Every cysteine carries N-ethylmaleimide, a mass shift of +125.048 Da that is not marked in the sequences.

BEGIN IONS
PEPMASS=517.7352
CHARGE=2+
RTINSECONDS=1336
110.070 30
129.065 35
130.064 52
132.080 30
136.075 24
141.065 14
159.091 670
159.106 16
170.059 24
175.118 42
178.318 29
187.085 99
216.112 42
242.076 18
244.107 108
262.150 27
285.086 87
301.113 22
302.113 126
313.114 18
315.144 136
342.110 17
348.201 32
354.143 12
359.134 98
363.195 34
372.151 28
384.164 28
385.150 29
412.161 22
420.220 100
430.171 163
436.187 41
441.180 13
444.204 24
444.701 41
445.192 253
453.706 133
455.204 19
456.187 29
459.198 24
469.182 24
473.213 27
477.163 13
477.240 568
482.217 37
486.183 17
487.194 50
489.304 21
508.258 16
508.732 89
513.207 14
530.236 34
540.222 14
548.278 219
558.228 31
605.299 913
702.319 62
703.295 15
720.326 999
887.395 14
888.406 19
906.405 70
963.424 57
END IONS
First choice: AGWDGAGGTSR - secure
Mods: none
Molecular formula: C42H63N15O16
Theoretical neutral mass: 1033.4577 Da
Precursor error: -1.8 ppm
Explained intensity: 86%
Bond coverage: 10 of 10
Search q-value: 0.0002
Precursor neutral mass: 1033.456 Da
Annotated peaks:
175.118,y1
262.150,y2
363.195,y3
420.220,y4
477.240,y5
548.278,y6
605.299,y7
720.326,y8
906.405,y9
453.706,y9++
963.424,y10
482.217,y10++
129.065,b2
315.144,b3
430.171,b4
487.194,b5
558.228,b6
702.319,y8-H2O
703.295,y8-NH3
444.701,y9-H2O++
445.192,y9-NH3++
473.213,y10-H2O++
412.161,b4-H2O
469.182,b5-H2O
540.222,b6-H2O
459.198,a5
530.236,a6
508.732,prec-H2O++
216.112,int GW-CO
244.107,int GW
301.113,int DGAG
302.113,int WD
359.134,int GWD
159.091,Imm-W

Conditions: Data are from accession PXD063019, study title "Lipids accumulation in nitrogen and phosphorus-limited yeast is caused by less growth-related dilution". The study covers Yarrowia lipolytica and Rhodotorula toruloides. The sample: strain: IFO0880; material: cells; method: label-free data-dependent acquisition, Orbitrap Fusion Lumos. The peptides come from proteins digested with trypsin. Fragmentation technique: HCD.